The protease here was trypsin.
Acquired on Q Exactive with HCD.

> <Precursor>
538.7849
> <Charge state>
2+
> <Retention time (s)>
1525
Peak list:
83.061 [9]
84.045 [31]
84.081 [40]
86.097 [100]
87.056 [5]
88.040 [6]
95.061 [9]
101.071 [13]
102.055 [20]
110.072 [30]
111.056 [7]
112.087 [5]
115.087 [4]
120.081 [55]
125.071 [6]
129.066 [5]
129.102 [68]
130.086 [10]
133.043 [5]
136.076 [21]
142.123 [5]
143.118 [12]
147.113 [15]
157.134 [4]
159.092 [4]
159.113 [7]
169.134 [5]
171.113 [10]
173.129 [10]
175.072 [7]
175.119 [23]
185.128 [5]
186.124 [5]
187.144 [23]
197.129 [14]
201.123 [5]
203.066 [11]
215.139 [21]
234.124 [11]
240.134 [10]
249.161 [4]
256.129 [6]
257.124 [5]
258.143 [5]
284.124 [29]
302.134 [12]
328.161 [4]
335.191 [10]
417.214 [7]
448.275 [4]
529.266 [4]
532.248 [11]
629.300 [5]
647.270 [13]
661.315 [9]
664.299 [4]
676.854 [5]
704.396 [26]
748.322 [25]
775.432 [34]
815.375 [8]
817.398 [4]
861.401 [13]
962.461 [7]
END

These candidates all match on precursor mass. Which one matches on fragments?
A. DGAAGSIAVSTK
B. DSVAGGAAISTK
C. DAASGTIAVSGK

The answer is DSVAGGAAISTK, option B. Ion types: b and y; matched: 2 for A, 8 for B and 1 for C.

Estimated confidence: 99%
Ion assignments: imm K-NH3 (84.081); imm L/I (86.097); a1 (88.040); y1-H2O (129.102); y1-NH3 (130.086); y1 (147.113); a2 (175.072); b2 (203.066); int SVA-H2O (240.134); int AGGA (257.124); int SVA (258.143); b3-H2O (284.124); b3 (302.134); y3 (335.191); y4 (448.275); b8 (629.300); y8 (704.396); y9 (775.432)